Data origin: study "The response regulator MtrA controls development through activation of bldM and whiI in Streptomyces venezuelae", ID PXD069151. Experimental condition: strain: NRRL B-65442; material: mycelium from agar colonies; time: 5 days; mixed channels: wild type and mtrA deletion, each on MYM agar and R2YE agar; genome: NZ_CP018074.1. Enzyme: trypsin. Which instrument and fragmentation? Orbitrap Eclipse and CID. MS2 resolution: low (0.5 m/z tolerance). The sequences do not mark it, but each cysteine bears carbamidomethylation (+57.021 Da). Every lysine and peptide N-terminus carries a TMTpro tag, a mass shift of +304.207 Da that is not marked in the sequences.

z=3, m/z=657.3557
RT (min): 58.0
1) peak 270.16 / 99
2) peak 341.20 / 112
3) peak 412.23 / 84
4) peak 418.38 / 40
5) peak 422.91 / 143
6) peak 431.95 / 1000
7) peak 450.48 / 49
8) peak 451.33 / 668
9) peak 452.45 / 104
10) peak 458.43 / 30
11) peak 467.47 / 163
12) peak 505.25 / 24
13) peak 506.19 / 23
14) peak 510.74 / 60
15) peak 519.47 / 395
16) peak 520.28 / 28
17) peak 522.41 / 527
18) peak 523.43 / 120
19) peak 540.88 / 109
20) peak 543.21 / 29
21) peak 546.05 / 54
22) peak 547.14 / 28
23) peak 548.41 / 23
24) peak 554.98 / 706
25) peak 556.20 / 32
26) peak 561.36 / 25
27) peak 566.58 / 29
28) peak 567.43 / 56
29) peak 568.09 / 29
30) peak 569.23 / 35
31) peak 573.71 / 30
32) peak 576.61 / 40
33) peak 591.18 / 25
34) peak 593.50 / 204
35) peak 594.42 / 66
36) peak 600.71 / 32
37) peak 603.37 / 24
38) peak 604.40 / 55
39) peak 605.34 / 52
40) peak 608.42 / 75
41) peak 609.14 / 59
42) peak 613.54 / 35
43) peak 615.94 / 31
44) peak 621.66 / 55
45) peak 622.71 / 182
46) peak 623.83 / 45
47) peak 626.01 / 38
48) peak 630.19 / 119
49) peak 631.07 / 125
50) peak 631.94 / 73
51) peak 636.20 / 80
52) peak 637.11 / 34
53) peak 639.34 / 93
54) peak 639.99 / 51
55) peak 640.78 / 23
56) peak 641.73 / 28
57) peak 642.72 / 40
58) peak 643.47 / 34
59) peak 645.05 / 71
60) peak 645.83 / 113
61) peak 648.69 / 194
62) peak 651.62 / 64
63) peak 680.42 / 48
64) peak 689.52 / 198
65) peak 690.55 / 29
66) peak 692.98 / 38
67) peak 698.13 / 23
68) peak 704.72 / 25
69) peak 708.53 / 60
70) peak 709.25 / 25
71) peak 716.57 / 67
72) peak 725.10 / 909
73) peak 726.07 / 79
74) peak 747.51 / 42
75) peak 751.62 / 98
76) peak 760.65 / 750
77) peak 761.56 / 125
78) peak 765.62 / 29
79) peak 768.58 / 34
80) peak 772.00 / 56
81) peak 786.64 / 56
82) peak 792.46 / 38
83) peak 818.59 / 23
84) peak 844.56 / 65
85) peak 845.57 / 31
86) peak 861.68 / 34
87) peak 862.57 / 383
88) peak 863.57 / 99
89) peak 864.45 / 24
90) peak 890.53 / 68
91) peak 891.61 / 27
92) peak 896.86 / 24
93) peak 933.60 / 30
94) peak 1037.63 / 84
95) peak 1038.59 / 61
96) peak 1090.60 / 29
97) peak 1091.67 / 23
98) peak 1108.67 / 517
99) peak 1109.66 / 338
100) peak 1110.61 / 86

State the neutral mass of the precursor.
A neutral mass of 1969.045 Da follows from (m/z − 1.00728) × 3.

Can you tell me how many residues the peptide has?
14 residues long.

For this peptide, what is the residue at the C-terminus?
Residue: lysine (K).

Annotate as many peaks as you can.
431.95 -> y6^2+; 725.10 -> b12^2+; 760.65 -> b13^2+; 554.98 -> b8^2+; 451.33 -> y1; 522.41 -> y2; 1108.67 -> b8; 519.47 -> b2 or b7^2+; 862.57 -> y6; 1109.66 -> b8 isotope; 593.50 -> y3; 467.47 -> y7^2+; 523.43 -> y2 isotope; 540.88 -> y8^2+; 452.45 -> y1 isotope; 863.57 -> y6 isotope; 751.62 -> b13-H2O^2+; 1037.63 -> b7; 890.53 -> b6; 844.56 -> y6-H2O; 1038.59 -> b7 isotope; 708.53 -> y4; 747.51 -> y5-H2O; 418.38 -> b1; 933.60 -> y7; 765.62 -> y5; 891.61 -> b6 isotope; 548.41 -> a3

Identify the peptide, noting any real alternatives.
1. LTGNAEM(ox)APGDAAK (confidence 99%)

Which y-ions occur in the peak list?
y1, y2, y3, y4, y5, y6, y7 and y8.